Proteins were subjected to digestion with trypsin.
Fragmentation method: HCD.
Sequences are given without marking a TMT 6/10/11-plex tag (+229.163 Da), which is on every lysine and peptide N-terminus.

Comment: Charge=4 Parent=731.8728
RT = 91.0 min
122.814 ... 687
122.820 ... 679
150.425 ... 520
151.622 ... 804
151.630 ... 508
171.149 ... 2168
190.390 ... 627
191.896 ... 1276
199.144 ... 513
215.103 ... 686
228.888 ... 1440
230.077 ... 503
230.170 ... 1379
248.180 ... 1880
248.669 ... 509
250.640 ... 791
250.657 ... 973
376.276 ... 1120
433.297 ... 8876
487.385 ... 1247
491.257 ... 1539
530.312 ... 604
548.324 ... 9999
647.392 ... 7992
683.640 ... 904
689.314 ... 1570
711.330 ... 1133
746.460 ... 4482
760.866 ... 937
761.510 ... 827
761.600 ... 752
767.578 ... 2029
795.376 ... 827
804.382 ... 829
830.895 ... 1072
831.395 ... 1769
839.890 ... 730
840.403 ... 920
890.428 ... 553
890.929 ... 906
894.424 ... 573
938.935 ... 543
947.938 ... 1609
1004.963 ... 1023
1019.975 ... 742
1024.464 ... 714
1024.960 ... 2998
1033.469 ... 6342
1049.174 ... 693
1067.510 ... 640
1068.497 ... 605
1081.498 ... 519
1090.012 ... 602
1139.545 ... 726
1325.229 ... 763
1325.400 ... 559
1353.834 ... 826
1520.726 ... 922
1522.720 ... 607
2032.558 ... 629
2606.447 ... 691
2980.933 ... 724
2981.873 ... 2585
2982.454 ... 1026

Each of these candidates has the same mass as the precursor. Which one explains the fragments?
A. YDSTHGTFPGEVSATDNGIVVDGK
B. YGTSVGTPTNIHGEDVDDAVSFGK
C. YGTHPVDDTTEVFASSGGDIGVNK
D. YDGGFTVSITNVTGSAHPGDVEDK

The answer is YDSTHGTFPGEVSATDNGIVVDGK, option A. Totals of matched b and y ions: 15 for A, 2 for B, 1 for C and 1 for D.

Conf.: firm
What each peak is:
| m/z | ion |
|---|---|
| 376.28 | y1 |
| 433.30 | y2 |
| 548.32 | y3 |
| 647.39 | y4 |
| 746.46 | y5 |
| 890.43 | b6 |
| 711.33 | b11(2+) |
| 1520.73 | b12 |
| 760.87 | b12(2+) |
| 804.38 | b13(2+) |
| 947.94 | b16(2+) |
| 1004.96 | b17(2+) |
| 1033.47 | b18(2+) |
| 1090.01 | b19(2+) |
| 1139.55 | b20(2+) |
| 530.31 | y3-H2O |
| 795.38 | b13-H2O(2+) |
| 830.90 | b14-H2O(2+) |
| 938.94 | b16-H2O(2+) |
| 1024.46 | b18-H2O(2+) |
| 1024.96 | b18-NH3(2+) |
| 1081.50 | b19-NH3(2+) |
| 171.15 | internal VV-CO |
| 199.14 | internal VV |
| 215.10 | internal VD |
| 230.08 | internal DN |
| 230.17 | cleaved tag |
| 831.40 | b14-H2O(2+) M+1 |